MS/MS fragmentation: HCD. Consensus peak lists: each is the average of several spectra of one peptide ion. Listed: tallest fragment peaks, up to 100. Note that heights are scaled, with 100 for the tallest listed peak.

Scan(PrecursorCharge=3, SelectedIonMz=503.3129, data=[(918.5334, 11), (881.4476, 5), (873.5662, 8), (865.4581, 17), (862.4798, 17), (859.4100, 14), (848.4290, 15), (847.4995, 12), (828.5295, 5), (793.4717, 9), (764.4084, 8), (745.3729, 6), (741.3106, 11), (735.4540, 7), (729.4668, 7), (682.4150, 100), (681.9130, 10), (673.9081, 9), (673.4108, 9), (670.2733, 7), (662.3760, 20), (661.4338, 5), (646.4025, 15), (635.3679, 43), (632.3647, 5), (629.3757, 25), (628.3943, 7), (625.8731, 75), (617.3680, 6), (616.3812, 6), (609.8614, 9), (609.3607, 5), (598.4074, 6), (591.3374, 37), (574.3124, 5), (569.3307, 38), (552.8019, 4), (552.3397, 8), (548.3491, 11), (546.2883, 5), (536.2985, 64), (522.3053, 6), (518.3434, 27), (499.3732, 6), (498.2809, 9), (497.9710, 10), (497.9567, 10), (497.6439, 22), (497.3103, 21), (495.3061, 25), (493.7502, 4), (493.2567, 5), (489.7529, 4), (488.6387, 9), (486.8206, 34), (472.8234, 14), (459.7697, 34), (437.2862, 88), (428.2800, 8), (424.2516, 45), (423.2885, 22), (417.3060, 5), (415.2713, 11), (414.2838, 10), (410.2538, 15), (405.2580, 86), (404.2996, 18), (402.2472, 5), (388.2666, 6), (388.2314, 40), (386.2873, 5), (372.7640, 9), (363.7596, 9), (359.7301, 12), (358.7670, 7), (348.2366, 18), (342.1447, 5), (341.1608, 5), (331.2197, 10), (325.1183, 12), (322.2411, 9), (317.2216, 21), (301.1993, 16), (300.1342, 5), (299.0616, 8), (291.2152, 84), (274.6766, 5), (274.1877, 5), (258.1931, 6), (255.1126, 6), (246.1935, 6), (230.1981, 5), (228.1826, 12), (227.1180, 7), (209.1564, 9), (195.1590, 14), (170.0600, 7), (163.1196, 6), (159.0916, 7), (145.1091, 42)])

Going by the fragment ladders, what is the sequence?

The precursor at m/z 503.3129 with charge 3+ has a neutral mass of 1506.917 Da.

The y ions, taken from the C-terminus, build up from water plus a proton (19.018):
y1 291.2152: +272.1974 = K(+144.10)
y2 405.2580: +114.0428 = N
y3 536.2985: +131.0405 = M
y4 635.3679: +99.0694 = V
y5 764.4084: +129.0405 = E
y6 865.4581: +101.0497 = T
Delta (MH+ - last y): 642.47 = a stretch of undetermined residues

b ions: N-terminus first, starting mass one proton (1.007):
b1 258.1931: +257.1858 = L/I with the terminal +144.10
b? 873.5662: +615.3731 = a stretch of undetermined residues

b 258.1931 plus y 865.4581 differs from the neutral mass plus two protons by 385.28 = a gap that could be K(+144.10) + L/I

Combined: [iTRAQ4plex]-L[385.28 Da]TEVMNK[iTRAQ4plex]. These steps give only the mass of each gap. Leu and Ile weigh the same, so both are written L.

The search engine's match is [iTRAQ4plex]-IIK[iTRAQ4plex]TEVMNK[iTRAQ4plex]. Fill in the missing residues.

Gap 385.28 -> IK[iTRAQ4plex] (385.281)
Whole peptide: calculated 1506.917 Da, measured 1506.917.

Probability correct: 99%
Annotation:
145.1091,cleaved tag
230.1981,a1
258.1931,b1
274.1877,y1-NH3
291.2152,y1
322.2411,b3 2+
363.7596,b4-H2O 2+
372.7640,b4 2+
386.2873,internal IK[iTRAQ4plex]
388.2314,y2-NH3
405.2580,y2
428.2800,b5-H2O 2+
437.2862,b5 2+
486.8206,b6 2+
497.3103,prec-H2O 3+
497.6439,prec-H2O 3+ isotope
497.9710,prec-H2O 3+ 2nd isotope
536.2985,y3
552.3397,b7 2+
569.3307,y7 2+
609.3607,b8 2+
616.3812,internal IK[iTRAQ4plex]TE
625.8731,y8 2+
635.3679,y4
764.4084,y5
848.4290,y6-NH3
865.4581,y6
873.5662,b5